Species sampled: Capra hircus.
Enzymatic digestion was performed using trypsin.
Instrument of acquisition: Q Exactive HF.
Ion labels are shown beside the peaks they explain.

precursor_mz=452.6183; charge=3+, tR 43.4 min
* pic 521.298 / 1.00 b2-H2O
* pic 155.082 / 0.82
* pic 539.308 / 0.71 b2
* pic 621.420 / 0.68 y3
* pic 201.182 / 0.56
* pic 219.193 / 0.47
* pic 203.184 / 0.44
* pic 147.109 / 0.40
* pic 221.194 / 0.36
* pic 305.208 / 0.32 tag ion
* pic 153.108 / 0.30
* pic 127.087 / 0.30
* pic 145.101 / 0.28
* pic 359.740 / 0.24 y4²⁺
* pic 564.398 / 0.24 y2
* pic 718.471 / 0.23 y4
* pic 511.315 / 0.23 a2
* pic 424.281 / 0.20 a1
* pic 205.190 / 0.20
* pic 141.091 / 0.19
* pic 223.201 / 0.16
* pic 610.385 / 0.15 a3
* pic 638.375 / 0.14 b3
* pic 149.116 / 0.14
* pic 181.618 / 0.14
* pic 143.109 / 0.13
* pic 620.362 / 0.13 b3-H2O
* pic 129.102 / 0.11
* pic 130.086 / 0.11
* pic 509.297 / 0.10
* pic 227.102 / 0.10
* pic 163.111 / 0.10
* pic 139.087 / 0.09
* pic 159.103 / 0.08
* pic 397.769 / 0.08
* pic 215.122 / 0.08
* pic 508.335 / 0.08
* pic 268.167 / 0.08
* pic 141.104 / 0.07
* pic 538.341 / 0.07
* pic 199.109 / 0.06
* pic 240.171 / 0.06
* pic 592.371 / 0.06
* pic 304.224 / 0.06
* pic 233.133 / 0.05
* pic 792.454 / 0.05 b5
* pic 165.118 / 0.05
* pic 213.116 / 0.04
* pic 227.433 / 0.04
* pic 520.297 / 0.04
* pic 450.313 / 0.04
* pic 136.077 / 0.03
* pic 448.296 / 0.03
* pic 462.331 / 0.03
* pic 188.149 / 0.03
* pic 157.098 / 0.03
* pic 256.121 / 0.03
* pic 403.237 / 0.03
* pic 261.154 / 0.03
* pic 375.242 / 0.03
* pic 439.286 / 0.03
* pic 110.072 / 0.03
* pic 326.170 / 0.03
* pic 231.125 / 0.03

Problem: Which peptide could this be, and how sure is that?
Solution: [iTRAQ8plex]-FSVPGLK[iTRAQ8plex] 85%